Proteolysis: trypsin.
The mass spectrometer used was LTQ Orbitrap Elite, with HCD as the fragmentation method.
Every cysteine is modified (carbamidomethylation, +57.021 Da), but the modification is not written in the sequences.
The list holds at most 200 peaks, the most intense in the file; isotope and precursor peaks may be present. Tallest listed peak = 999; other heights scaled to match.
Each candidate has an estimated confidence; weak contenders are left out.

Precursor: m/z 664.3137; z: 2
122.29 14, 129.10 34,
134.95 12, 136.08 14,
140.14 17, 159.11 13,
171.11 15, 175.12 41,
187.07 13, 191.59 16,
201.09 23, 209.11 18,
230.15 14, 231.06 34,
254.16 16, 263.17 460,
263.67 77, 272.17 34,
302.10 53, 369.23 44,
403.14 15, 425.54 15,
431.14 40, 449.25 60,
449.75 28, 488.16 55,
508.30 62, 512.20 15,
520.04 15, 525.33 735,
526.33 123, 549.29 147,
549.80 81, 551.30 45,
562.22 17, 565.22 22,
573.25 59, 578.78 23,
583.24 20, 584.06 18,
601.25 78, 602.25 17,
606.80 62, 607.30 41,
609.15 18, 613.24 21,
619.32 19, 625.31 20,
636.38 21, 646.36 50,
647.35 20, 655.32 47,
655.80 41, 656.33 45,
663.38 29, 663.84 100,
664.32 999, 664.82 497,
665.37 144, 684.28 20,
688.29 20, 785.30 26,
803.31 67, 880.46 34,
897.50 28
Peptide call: DDAEGLSDPRPR
Confidence: confident, 99%
Modified residues: none
Precursor mass error: -2.7 ppm
Matched intensity: 71%
Cleavages seen: 9 of 11
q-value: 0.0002
Precursor neutral mass: 1326.613 Da
Marked peaks:
- 171.11: int(GL)
- 175.12: y1
- 187.07: int(DA)
- 201.09: int(AE)
- 231.06: b2
- 272.17: y2
- 302.10: b3
- 431.14: b4
- 449.25: y8^2+
- 449.75: y8^2+ 13C
- 488.16: b5
- 508.30: y4-NH3
- 525.33: y4
- 526.33: y4 13C
- 549.29: y10^2+
- 549.80: y10^2+ 13C
- 573.25: a6
- 583.24: b6-H2O
- 601.25: b6
- 602.25: b6 13C
- 606.80: y11^2+
- 607.30: y11^2+ 13C
- 655.32: parent-H2O^2+
- 655.80: parent-NH3^2+
- 664.32: parent^2+
- 664.82: parent^2+ 13C
- 785.30: b8-H2O
- 803.31: b8
- 880.46: y8-NH3
- 897.50: y8